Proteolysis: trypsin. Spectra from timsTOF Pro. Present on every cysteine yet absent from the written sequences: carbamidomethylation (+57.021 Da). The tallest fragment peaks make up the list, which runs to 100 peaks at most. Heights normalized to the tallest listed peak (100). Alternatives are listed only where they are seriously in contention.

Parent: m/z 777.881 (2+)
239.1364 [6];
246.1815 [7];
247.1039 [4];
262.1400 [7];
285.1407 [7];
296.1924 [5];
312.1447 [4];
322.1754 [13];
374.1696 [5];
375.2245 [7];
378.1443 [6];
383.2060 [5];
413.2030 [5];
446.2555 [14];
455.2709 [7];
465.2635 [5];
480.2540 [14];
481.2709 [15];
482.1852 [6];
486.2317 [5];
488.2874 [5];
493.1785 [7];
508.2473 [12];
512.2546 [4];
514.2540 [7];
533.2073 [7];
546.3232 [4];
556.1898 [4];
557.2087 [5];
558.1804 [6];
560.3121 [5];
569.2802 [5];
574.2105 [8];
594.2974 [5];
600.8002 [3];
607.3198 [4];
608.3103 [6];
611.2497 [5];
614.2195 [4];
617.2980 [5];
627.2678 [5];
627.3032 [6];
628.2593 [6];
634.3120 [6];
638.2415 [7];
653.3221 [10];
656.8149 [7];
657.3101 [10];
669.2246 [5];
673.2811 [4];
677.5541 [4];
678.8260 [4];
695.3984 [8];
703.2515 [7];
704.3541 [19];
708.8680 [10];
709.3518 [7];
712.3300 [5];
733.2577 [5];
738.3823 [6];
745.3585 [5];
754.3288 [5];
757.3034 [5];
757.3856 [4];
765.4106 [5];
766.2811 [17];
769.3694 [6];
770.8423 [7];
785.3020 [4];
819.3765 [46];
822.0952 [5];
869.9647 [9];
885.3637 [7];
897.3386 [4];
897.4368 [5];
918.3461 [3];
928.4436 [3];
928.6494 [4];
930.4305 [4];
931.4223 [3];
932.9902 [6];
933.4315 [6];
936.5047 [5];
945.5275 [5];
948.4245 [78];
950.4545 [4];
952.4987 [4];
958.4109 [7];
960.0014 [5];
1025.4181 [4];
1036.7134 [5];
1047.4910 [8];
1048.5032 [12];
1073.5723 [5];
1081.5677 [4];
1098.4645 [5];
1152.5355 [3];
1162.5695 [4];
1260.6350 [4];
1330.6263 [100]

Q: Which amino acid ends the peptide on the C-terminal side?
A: Lysine (K)

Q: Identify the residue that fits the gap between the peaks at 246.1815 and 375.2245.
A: The peaks are 129.0430 apart, matching glutamate (E) with residue mass 129.0426.

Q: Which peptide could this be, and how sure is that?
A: [Gln->pyro-Glu]-QLPWVEDGSNAEVK
Est. probability: 90%
Close rivals: nothing close

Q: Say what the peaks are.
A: 246.18 = y2 | 322.18 = b3 | 375.22 = y3 | 383.21 = internal-PWV | 446.26 = y4 | 508.25 = b4 | 560.31 = y5 | 607.32 = b5 | 617.30 = y11^2+ | 656.81 = y12-18^2+ | 657.31 = y12-17^2+ | 704.35 = y7 | 769.37 = precursor-17^2+ | 819.38 = y8 | 930.43 = y9-18 | 948.42 = y9 | 1047.49 = y10 | 1330.63 = y12

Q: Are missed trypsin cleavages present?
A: None were missed.